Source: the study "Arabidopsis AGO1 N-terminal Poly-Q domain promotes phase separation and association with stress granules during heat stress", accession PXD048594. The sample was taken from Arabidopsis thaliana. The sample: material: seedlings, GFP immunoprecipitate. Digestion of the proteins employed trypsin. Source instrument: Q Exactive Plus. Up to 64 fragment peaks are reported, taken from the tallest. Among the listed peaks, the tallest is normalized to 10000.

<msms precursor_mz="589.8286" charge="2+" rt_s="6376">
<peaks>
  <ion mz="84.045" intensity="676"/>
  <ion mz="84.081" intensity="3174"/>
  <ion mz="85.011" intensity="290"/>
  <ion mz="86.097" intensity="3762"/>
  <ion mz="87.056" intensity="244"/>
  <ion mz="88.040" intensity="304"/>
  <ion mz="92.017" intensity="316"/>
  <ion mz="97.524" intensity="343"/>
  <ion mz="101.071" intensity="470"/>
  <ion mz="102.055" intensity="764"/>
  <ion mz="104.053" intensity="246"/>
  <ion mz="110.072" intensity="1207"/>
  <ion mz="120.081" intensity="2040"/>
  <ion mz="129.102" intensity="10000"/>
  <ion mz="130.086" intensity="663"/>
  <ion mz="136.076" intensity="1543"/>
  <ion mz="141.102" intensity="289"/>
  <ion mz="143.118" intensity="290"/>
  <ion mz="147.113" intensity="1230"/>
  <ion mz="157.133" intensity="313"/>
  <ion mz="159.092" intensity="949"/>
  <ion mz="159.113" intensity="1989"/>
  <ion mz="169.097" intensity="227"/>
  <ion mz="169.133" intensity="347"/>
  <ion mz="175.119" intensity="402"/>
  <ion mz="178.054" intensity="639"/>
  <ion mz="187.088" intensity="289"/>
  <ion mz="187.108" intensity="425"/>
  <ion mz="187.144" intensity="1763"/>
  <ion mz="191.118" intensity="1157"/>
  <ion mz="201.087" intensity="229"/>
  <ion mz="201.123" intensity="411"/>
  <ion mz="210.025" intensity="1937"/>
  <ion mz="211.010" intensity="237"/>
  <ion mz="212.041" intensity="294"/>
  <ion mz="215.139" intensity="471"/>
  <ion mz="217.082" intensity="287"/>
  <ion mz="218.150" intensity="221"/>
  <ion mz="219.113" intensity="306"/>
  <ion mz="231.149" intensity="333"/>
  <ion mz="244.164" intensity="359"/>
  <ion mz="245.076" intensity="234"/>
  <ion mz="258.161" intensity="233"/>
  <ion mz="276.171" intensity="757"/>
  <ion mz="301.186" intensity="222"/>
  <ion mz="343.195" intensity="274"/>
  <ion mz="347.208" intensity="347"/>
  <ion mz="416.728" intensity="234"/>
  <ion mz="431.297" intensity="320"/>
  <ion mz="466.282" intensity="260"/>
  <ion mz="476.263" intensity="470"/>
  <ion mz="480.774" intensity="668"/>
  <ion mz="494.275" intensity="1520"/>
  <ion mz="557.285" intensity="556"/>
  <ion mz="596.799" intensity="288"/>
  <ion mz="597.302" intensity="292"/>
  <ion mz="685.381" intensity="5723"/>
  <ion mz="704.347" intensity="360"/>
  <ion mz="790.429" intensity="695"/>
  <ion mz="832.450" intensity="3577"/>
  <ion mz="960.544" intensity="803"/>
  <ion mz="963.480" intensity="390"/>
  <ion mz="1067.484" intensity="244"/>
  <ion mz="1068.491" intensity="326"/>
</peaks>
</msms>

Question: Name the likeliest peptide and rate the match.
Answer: AFKFPMRPGK
Match confidence: 0.95

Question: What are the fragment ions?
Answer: 129.10 [y1-18], 685.38 [y6], 832.45 [y7], 84.08 [Imm-K-17], 120.08 [Imm-F], 494.28 [b4], 147.11 [y1], 191.12 [a2], 960.54 [y8], 480.77 [y8^2+], 130.09 [y1-17], 476.26 [b4-18], 187.11 [y2-17], 347.21 [b3], 219.11 [b2], 343.20 [y6^2+], 466.28 [a4], 104.05 [Imm-M], 416.73 [y7^2+], 301.19 [y3]

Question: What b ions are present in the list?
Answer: b2, b3 and b4.

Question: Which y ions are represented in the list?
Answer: y1, y3, y6, y7 and y8.

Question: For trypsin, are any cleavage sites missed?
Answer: 1, namely after K3.